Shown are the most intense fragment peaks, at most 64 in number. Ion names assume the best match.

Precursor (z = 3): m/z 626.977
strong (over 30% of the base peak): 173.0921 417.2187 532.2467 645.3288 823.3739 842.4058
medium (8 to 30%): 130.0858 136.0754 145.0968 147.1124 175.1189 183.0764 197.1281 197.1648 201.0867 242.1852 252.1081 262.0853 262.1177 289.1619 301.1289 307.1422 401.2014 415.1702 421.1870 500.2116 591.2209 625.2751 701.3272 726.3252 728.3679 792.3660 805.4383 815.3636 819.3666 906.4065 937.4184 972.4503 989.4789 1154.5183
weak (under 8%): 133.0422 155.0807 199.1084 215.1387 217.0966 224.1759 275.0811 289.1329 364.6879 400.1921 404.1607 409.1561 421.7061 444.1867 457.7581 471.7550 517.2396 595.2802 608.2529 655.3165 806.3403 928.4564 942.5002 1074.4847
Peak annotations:
130.0858,y1-NH3
133.0422,imm. C(cam)
136.0754,imm. Y
147.1124,y1
224.1759,b2-H2O
242.1852,b2
289.1329,y2-H2O
307.1422,y2
401.2014,int. TALD
404.1607,y3-NH3
415.1702,int. YHN
421.1870,y3
471.7550,b8^2+
517.2396,int. PTGFN
608.2529,y5-NH3
625.2751,y5
726.3252,y6
805.4383,b7
806.3403,y7-NH3
819.3666,y14^2+
823.3739,y7
937.4184,y8
942.5002,b8
1074.4847,y9
Best hit: KLTALDYHNPTGFNC(cam)K
Estimated confidence: 99%
Elemental formula: C83H127N23O25S
Explained intensity: 35%
Cleavages seen: 9 of 15
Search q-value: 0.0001
Precursor neutral mass: 1877.909 Da
Order taken from the database: K1-L2, T3-Y7, G12-F13

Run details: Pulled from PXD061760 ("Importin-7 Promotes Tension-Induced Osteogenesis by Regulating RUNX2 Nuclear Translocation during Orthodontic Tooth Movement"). Sample species: Rattus norvegicus. The sample: material: bone marrow mesenchymal stem cells (lysate); pull-down: anti-IPO7 antibody; extract: immunoprecipitate. Proteolytic enzyme: trypsin. Data were collected on Q Exactive. The peak lists were processed by MaxQuant, which moves fragments of known charge to their 1+ m/z.